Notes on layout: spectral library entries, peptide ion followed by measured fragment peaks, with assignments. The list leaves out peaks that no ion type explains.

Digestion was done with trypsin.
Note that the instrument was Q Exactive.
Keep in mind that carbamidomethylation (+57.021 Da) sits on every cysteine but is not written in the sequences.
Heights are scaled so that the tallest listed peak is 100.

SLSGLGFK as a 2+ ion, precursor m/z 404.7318
84.081 11 Imm-K-NH3
86.097 100 Imm-L/I
120.081 29 Imm-F
129.102 18 y1-H2O
147.113 7 y1
173.128 94 a2
201.123 13 b2
294.181 4 y2
315.166 5 internal SGLG
351.201 7 y3
521.308 3 y5
608.340 8 y6
Conf.: 98%